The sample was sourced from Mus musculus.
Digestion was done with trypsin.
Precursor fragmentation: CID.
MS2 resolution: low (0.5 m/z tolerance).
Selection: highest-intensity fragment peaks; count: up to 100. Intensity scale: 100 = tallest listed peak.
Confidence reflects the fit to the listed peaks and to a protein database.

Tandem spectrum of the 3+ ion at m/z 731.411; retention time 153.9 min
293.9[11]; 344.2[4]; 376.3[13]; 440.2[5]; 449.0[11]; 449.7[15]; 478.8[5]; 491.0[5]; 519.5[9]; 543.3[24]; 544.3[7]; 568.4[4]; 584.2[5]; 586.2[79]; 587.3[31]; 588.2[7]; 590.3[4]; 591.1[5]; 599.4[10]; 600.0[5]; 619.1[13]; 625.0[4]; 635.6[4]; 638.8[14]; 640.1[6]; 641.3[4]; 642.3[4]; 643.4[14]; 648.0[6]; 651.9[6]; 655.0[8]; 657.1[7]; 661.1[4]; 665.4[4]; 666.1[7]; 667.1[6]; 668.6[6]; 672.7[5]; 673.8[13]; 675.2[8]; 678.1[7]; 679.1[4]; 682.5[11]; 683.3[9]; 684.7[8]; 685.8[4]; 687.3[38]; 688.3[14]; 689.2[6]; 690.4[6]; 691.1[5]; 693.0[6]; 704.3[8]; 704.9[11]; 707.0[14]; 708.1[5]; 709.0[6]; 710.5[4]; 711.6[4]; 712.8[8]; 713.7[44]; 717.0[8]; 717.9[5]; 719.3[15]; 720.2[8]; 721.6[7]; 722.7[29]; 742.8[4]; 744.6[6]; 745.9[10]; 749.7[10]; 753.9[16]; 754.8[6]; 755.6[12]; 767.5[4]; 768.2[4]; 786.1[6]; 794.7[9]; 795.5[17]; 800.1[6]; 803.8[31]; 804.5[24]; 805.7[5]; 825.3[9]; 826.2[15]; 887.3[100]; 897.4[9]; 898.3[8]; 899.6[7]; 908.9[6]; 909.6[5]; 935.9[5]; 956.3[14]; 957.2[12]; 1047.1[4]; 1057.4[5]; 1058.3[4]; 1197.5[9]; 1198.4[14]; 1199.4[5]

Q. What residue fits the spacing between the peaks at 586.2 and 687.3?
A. Taking the difference yields 101.1, in agreement with threonine (T), residue mass 101.0.

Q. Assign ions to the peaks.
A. [(376.3, "y1"), (586.2, "y3"), (687.3, "y4"), (897.4, "y6"), (619.1, "y9²⁺"), (684.7, "y10²⁺"), (543.3, "b3"), (956.3, "b7"), (1057.4, "b8"), (803.8, "b13²⁺"), (1197.5, "b10-H3PO4"), (599.4, "b10-H3PO4²⁺"), (825.3, "b6 or y13²⁺"), (544.3, "b3 iso1"), (587.3, "y3 iso1"), (688.3, "y4 iso1"), (1058.3, "b8 iso1")]

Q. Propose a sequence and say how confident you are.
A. [TMT6plex]-ISLPGQMTGT[Phospho]PITPLK[TMT6plex]
Certainty: 90%
Other candidates: [TMT6plex]-ISLPGQMT[Phospho]GTPITPLK[TMT6plex] (5%)
Positional isomers that this scan does not fully resolve.